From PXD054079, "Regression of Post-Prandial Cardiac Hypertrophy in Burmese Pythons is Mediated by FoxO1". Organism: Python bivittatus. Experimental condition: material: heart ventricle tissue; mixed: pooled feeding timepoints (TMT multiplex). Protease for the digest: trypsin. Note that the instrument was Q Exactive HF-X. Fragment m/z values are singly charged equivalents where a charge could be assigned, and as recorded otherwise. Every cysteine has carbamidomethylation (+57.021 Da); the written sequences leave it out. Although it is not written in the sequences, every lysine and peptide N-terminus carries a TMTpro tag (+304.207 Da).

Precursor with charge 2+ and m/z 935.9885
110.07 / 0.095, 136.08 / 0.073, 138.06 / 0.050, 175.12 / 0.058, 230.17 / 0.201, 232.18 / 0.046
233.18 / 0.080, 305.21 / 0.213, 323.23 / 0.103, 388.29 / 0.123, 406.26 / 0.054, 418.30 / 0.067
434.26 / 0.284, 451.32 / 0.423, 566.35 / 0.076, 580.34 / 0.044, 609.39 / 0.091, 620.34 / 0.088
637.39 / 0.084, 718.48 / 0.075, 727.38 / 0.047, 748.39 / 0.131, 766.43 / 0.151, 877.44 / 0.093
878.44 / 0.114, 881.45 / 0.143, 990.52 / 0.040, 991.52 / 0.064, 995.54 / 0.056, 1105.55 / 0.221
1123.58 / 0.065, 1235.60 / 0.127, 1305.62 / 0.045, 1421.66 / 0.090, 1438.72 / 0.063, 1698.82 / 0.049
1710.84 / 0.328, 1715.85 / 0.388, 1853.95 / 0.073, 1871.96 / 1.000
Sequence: EWQEIDEADK, 99%
Mods: only the fixed ones
Elemental formula: C70[13C]14H129N15[15N]4O28
Explained intensity: 38%
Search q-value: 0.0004
From protein: 26S proteasome non-ATPase regulatory subunit 2 (PSMD2, A0A9F2R136)
Location: 112-121
Taxon: Python bivittatus
Measured neutral mass: 1869.962 Da
Labelled peaks:
305.21  tag ion
406.26  a1
434.26  b1
451.32  y1
566.35  y2
620.34  b2
637.39  y3
748.39  b3
766.43  y4
877.44  b4
881.45  y5
990.52  b5
1105.55  b6
1123.58  y7
1305.62  b8